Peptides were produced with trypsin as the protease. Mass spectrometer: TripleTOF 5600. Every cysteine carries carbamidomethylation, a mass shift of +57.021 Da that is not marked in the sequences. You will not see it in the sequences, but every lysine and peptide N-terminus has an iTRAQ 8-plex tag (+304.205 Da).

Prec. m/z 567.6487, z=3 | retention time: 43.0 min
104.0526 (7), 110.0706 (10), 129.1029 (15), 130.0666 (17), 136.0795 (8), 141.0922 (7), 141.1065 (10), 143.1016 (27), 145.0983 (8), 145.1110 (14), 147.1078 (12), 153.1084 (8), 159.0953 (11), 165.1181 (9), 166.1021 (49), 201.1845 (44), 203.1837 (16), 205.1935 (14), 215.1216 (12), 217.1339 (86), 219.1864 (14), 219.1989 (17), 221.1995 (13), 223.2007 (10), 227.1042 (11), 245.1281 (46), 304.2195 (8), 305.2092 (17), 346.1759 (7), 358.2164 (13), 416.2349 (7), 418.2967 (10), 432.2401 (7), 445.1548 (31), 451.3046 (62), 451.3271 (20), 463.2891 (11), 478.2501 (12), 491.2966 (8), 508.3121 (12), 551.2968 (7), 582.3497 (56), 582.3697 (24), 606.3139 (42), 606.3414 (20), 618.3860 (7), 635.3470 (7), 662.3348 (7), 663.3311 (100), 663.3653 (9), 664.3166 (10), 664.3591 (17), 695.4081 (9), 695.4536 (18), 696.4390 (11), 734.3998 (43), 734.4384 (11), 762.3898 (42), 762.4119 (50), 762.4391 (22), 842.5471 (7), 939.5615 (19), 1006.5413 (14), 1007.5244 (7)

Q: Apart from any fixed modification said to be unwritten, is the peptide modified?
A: No, none.

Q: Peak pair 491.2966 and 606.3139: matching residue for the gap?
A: The gap is 115.0173, which matches aspartate (D), residue mass 115.0269.

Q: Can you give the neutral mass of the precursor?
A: By the relation M = (m/z − 1.00728) × 3, M is 1699.924 Da.

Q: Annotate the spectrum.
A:
451.3271  y1 +K
582.3497  y2 +M
695.4536  y3 +L
939.5615  y5 +PF
491.2966  b1 +W
606.3139  b2 +D
663.3311  b3 +G
762.4119  b4 +V
1006.5413  b6 +PF
463.2891  a1
635.3470  a3
358.2164  PFL internal
104.0526  immonium M
305.2092  cleaved tag

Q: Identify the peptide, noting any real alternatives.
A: WDGVPFLMK
ID confidence: almost certain, 99%

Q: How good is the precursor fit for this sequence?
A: Referenced to the computed m/z of 567.6600, the error is -19.9 ppm.